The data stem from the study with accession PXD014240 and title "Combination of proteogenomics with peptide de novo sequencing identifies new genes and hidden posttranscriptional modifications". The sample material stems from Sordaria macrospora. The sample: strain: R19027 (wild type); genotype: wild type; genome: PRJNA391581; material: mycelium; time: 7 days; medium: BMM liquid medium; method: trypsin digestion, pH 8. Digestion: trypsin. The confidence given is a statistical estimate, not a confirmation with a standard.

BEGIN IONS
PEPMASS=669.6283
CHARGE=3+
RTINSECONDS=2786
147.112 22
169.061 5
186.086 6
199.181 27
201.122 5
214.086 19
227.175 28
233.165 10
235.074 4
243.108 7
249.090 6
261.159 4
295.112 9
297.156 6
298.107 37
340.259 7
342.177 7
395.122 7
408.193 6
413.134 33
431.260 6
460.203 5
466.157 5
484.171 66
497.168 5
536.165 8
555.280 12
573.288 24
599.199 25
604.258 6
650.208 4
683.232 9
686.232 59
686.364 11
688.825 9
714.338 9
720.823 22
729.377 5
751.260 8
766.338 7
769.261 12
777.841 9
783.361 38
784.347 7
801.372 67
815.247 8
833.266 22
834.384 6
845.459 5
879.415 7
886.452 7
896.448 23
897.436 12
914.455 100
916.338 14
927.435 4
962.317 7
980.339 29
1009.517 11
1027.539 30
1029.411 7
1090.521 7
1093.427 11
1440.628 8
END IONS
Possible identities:
#1 ANGVKDESILFM[+15.9949]SDADC[+47.9847]K [good]
Modified residues: oxidation on M12 and trioxidation on C17
Elemental formula: C81H131N21O34S2
Monoisotopic mass: 2005.8609 Da
Precursor mass error: +1.1 ppm
Bond coverage: 14 of 17
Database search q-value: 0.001
Protein: Thioredoxin peroxidase (SMACR_02880, A0A8S8ZX63)
Position in protein: 100-117
Precursor neutral mass: 2005.863 Da
Residues the ladder does not order: A1-N2, K5-E7
Assignments: y1 +K = 147.11, y2 +C[+47.9847] = 298.11, y3 +D = 413.13, y4 +A = 484.17, y5 +D = 599.20, y6 +S = 686.23, y7 +M[+15.9949] = 833.27, y8 +F = 980.34, y9 +L = 1093.43, b2 +AN = 186.09, b3 +G = 243.11, b4 +V = 342.18, b7 +KDE = 714.34, b8 +S = 801.37, b9 +I = 914.46, b10 +L = 1027.54, y3-H2O = 395.12, y4-H2O = 466.16, y7-H2O = 815.25, y8-CH4SO = 916.34, y8-H2O = 962.32, b2-NH3 = 169.06, b8-H2O = 783.36, b8-NH3 = 784.35, b9-H2O = 896.45, b9-NH3 = 897.44, b10-H2O = 1009.52, int. IL-CO = 199.18, int. SI = 201.12, int. IL = 227.18, int. LF-CO = 233.17, int. M[+15.9949]S = 235.07, int. LF = 261.16, int. FM[+15.9949] = 295.11, int. LFM[+15.9949] = 408.19, int. KDES = 460.20, int. FM[+15.9949]SD = 497.17